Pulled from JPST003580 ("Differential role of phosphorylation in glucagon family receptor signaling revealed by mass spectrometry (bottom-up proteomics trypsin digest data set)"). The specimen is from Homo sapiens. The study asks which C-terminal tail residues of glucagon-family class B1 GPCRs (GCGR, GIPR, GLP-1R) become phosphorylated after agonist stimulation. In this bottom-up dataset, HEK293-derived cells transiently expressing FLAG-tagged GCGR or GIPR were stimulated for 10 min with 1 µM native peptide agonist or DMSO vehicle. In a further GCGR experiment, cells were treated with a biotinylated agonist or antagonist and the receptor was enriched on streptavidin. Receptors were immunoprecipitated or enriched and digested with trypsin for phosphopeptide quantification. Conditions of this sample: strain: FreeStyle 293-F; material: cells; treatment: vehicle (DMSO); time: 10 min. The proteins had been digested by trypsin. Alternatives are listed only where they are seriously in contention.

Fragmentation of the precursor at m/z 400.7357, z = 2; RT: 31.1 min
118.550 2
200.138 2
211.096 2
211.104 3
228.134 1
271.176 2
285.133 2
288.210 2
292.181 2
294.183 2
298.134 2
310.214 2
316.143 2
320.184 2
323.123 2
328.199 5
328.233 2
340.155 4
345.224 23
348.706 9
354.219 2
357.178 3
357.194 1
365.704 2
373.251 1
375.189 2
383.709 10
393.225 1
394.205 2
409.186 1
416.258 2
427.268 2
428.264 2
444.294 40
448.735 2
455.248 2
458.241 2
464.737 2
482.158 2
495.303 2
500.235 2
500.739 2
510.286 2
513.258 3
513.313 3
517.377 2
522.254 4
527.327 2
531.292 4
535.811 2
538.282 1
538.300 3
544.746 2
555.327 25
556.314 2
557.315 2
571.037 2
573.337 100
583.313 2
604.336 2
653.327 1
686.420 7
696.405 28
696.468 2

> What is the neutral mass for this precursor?
The value is 799.457 Da, the product of (m/z − 1.00728) and 2.

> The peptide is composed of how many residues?
It has 7 residues.

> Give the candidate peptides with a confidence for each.
NLEVGIR (confidence 99%)

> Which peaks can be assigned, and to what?
200.138 [a2] | 211.104 [b2-NH3] | 228.134 [b2] | 271.176 [y2-NH3] | 328.199 [y3-NH3] | 340.155 [b3-NH3] | 345.224 [y3] | 357.178 [b3] | 427.268 [y4-NH3] | 444.294 [y4] | 513.258 [b5] | 555.327 [y5-H2O] | 556.314 [y5-NH3] | 573.337 [y5] | 686.420 [y6]